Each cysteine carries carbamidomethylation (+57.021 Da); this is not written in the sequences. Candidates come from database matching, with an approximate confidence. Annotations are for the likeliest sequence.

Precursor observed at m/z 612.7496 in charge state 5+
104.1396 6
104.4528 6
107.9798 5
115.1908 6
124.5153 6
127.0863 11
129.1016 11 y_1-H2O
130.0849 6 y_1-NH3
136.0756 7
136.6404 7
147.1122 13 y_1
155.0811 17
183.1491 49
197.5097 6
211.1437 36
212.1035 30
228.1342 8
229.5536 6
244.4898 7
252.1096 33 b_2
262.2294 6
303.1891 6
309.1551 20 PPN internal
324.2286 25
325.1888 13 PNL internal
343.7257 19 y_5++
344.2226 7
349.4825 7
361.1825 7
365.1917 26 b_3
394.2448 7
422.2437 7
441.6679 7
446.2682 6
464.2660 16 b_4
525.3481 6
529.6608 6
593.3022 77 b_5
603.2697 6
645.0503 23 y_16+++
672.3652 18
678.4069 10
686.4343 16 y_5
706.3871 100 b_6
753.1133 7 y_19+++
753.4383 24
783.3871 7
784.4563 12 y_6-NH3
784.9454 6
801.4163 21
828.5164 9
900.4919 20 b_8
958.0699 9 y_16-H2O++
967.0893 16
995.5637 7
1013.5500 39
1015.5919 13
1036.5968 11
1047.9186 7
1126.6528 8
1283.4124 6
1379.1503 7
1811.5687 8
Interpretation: NHLVEIPPNLPSSLVELRIHDNRIRK - 0.90
Calculated monoisotopic mass: 3058.7152 Da; Share of listed intensity explained: 44%; From protein: Biglycan (BGN, P21810); Species: Homo sapiens; Precursor neutral mass: 3058.712 Da

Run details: The origin of the sample is Homo sapiens. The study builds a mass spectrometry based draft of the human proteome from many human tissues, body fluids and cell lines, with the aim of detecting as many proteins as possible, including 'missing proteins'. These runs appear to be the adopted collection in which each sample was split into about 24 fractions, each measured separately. Protein cleavage by trypsin. Spectra were acquired by HCD fragmentation.